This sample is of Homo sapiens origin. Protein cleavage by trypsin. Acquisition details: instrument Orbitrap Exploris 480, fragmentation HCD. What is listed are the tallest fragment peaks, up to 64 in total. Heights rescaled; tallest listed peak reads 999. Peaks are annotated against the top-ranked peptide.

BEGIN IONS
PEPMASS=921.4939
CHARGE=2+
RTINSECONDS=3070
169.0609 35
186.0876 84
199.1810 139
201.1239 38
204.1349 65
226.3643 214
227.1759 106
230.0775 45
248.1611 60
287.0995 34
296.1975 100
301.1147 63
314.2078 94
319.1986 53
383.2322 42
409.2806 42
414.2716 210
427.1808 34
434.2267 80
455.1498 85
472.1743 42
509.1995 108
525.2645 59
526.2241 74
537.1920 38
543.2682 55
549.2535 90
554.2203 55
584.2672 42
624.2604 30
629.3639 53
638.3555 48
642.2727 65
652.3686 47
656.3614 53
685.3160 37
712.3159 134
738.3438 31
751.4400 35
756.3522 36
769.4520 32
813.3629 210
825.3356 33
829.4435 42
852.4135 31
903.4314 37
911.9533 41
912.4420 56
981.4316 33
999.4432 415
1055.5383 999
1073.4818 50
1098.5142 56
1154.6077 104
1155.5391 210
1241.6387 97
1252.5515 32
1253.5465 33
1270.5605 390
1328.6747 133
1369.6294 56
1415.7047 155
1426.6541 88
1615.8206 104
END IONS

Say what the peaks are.
y2 204.13; y4 414.27; y6 629.36; y8 829.44; y10 1055.54; y11 1154.61; y12 1241.64; y13 1328.67; y14 1415.70; y16 1615.82; b2 227.18; b3 314.21; b3-18 296.20; b4-18 409.28; b8-18 769.45; a2 199.18; internal PEAE 427.18; internal PEAESQ 642.27

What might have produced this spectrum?
#1 IISLSSSVPEAESQPIGK (99%)

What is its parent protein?
Protein cordon-bleu (COBL, O75128), residues 749 to 766.